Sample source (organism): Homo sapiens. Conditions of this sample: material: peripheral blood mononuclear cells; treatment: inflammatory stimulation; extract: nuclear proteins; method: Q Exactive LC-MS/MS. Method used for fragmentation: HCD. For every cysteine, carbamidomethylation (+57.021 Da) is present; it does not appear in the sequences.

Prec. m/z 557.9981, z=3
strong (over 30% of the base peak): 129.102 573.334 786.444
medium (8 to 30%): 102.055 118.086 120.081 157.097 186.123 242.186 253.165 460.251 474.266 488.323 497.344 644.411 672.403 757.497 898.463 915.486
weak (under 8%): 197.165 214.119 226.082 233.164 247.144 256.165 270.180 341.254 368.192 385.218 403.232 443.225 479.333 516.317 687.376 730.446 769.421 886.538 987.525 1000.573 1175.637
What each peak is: 118.086: y_1 +V, 460.251: y_4 +RDA, 573.334: y_5 +I, 672.403: y_6 +V, 786.444: y_7 +N, 915.486: y_8 +E, 1175.637: y_10 +FL, 157.097: b_2 +GV, 270.180: b_3 +L, 497.344: b_5 +KV, 644.411: b_6 +F, 757.497: b_7 +L, 886.538: b_8 +E, 1000.573: b_9 +N, 443.225: y_4-17, 769.421: y_7-17, 898.463: y_8-17, 479.333: b_5-18, 129.102: a_2, 242.186: a_3, 186.123: int. NV-28, 214.119: int. NV, 247.144: int. VF, 341.254: int. VLK, 385.218: int. IRD, 488.323: int. LKVF, 102.055: immonium E, 120.081: immonium F
Sequence: GVLKVFLENVIRDAV, probability 0.99
Molecular formula: C77H130N20O21
Mass error: +0.3 ppm
Cleavages seen: 10 of 14
Protein's organism: Homo sapiens
Neutral mass: 1670.972 Da